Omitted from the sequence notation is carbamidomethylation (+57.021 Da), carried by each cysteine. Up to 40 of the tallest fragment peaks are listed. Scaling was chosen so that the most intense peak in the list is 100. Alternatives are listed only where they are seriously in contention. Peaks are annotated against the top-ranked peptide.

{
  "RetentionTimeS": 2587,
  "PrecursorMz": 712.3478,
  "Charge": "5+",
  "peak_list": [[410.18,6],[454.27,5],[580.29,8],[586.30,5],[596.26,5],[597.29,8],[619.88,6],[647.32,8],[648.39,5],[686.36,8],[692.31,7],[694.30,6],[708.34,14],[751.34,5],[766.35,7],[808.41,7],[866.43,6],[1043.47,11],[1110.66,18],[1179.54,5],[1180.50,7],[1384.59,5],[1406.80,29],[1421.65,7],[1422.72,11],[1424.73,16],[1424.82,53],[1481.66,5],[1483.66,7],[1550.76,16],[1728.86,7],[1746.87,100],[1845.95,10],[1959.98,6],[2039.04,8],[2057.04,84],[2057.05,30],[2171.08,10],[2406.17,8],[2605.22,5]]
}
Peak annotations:
| m/z | ion |
|---|---|
| 1746.87 | y14 |
| 2057.04 | y17 |
| 1550.76 | y12 |
| 1043.47 | y8 |
| 1845.95 | y15 |
| 686.36 | y17+++ |
| 647.32 | y10++ |
| 2406.17 | y20 |
| 2039.04 | y17-H2O |
| 692.31 | y5-NH3 |
| 1728.86 | y14-H2O |
| 808.41 | b7 |
| 1483.66 | b14-H2O |
| 1959.98 | y16 |
| 410.18 | ASHN internal |
| 454.27 | PVKE internal |
| 751.34 | b14++ |
| 2605.22 | y22-NH3 |
Best match: VWASHNLGADTSFDPNVPVKEIHGNYYQWGR - very likely, 90%
Mods: none
Formula: C162H229N45O47
Calculated monoisotopic mass: 3556.6912 Da
Error: +3.2 ppm
Bonds covered: 9 of 30
Species: Chryseobacterium nematophagum
Residues whose order the peaks leave open: V1-L7, G8-T11, S12-D14, P18-V19, K20-E21, I22-H23, G24-R31

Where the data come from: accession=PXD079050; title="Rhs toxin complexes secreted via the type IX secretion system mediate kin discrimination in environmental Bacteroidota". Species sampled: Chryseobacterium nematophagum. The sample: material: culture supernatant (secreted proteins); genotype: wild type; time: overnight culture; extract: TCA precipitation. The protease used was trypsin. The spectra were recorded on timsTOF HT.